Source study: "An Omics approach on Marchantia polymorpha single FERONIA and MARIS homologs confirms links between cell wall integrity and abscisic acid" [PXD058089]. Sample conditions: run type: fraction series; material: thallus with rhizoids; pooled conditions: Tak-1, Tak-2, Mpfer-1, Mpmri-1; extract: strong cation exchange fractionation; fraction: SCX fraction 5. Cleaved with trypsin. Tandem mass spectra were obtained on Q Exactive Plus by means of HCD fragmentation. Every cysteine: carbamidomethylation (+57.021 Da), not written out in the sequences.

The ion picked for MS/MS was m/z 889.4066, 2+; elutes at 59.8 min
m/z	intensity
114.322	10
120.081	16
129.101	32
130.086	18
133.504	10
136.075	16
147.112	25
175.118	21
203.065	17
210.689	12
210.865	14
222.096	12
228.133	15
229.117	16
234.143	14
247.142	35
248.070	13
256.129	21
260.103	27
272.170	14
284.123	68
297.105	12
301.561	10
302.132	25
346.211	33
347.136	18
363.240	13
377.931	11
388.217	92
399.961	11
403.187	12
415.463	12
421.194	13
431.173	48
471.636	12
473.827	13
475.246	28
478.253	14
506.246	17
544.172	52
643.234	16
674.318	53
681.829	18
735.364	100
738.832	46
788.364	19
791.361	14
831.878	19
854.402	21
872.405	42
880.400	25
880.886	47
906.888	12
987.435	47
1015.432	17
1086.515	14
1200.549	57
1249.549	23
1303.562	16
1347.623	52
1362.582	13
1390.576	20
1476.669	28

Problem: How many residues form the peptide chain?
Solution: The peptide has 16 residues.

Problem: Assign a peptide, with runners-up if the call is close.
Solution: DSVEFNVDHPYSPGSK
Probability correct: 0.99
Other contenders: none

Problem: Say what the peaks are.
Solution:
- y7, 735.364
- y4, 388.217
- b3-H2O, 284.123
- y11, 1200.549
- y12 2+, 674.318
- y12, 1347.623
- b4, 431.173
- y9, 987.435
- prec-NH3 2+, 880.886
- y13 2+, 738.832
- y8, 872.405
- y1-H2O, 129.101
- y5, 475.246
- y13, 1476.669
- y1, 147.112
- b3, 302.132
- prec-H2O 2+, 880.400
- y8-H2O, 854.402
- b12, 1390.576
- y15 2+, 831.878
- y14 2+, 788.364
- y1-NH3, 130.086
- b2, 203.065
- immonium Y, 136.075
- int(VE), 229.117
- immonium F, 120.081
- b11, 1303.562
- y2, 234.143
- y10, 1086.515
- b7, 791.361
- a12, 1362.582